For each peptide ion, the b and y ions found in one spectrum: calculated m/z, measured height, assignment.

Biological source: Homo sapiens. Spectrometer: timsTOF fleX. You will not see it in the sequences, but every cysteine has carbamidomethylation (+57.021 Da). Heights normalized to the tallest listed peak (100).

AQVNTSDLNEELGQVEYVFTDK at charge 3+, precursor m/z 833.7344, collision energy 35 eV
299.171 26 b3
363.187 13 y3
413.214 21 b4
510.256 97 y4
514.262 39 b5
564.782 30 y9(2+)
593.293 36 y10(2+)
601.294 22 b6
609.324 48 y5
649.835 33 y11(2+)
716.321 26 b7
772.388 37 y6
778.878 52 y13(2+)
829.405 46 b8
835.899 44 y14(2+)
901.430 100 y7
943.448 29 b9
1000.499 31 y8
1043.994 32 y18(2+)
1072.491 4 b10
1101.016 35 y19(2+)
1128.557 13 y9
1185.579 56 y10
1201.533 9 b11
1298.663 18 y11
1314.617 14 b12
1371.639 18 b13
1499.697 9 b14

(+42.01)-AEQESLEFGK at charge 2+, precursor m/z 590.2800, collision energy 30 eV
351.203 31 y3
371.156 8 b3
480.245 51 y4
500.199 14 b4
587.231 20 b5
593.329 22 y5
680.361 22 y6
700.315 20 b6
809.404 100 y7
829.357 18 b7
937.463 28 y8
1033.447 14 b9
1066.505 13 y9

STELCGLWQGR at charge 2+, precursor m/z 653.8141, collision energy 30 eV
318.130 83 b3
431.214 61 b4
546.278 100 y4
591.244 70 b5
659.362 69 y5
716.384 98 y6
761.350 68 b7
876.414 44 y7
947.429 34 b8
989.499 58 y8
1075.488 34 b9
1118.541 34 y9

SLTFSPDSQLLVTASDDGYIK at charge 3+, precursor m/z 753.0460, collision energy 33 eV
260.197 56 y2
449.239 29 b4
534.764 38 y10(2+)
536.271 50 b5
591.306 38 y11(2+)
595.309 36 y5
710.336 44 y6
797.368 100 y7
861.433 46 y16(2+)
868.405 51 y8
904.949 77 y17(2+)
963.442 38 b9
969.452 52 y9
1029.007 32 y19(2+)
1068.521 37 y10
1076.526 44 b10
1181.605 17 y11
1189.610 8 b11
1288.678 16 b12

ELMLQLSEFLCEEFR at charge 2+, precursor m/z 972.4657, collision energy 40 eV
322.187 37 y2
374.174 100 b3
451.230 57 y3
487.258 47 b4
580.273 48 y4
615.317 73 b5
728.401 33 b6
740.303 98 y5
815.433 78 b7
853.387 37 y6
944.476 39 b8
1000.456 30 y7
1091.544 27 b9
1129.498 33 y8
1204.628 26 b10
1216.530 34 y9
1329.614 33 y10
1364.659 13 b11
1457.673 6 y11
1570.757 35 y12
1622.744 34 b13

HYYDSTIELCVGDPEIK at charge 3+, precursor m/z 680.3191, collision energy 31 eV
440.695 23 b7(2+)
459.223 30 y8(2+)
486.292 51 y4
505.217 64 b8(2+)
515.766 27 y9(2+)
561.759 31 b9(2+)
579.220 17 b4
580.287 100 y10(2+)
601.319 37 y5
636.829 36 y11(2+)
658.341 85 y6
666.252 23 b5
719.819 53 b12(2+)
757.409 96 y7
767.299 55 b6
880.384 52 b7
917.440 46 y8
946.922 9 b16(2+)
1009.426 43 b8
1030.524 41 y9
1122.510 22 b9
1159.566 20 y10

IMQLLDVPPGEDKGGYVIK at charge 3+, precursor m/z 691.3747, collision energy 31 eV
373.190 69 b3
440.250 54 y8(2+)
486.274 9 b4
581.809 36 y11(2+)
599.359 34 b5
630.335 100 y12(2+)
636.372 43 y6
679.869 52 y13(2+)
737.383 40 y14(2+)
793.925 36 y15(2+)
813.454 46 b7
850.467 43 y16(2+)
914.496 41 y17(2+)
1008.536 27 y9
1065.557 36 y10
1162.610 30 y11

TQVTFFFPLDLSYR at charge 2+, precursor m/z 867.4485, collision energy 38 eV
329.182 40 b3
425.214 23 y3
430.230 39 b4
538.298 34 y4
577.298 44 b5
653.325 25 y5
724.366 46 b6
863.462 100 y7
871.435 32 b7
968.488 17 b8
1010.531 78 y8
1157.599 45 y9
1304.667 44 y10
1309.683 5 b11
1405.715 53 y11
1504.783 63 y12

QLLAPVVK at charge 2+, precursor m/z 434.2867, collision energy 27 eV
246.181 38 y2
345.250 51 y3
355.234 20 b3
426.271 50 b4
442.302 69 y4
513.340 100 y5
626.424 92 y6
721.461 30 b7
739.508 42 y7

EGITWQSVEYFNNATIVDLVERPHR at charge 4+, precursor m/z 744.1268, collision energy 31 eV
300.155 39 b3
401.203 25 b4
617.357 11 y10(2+)
667.881 42 y11(2+)
703.399 100 y12(2+)
715.341 36 b6
760.421 9 y13(2+)
802.373 43 b7
817.442 45 y14(2+)
890.976 40 y15(2+)
901.441 25 b8
906.527 34 y7
1030.484 28 b9
1037.029 33 y17(2+)
1130.079 27 y19(2+)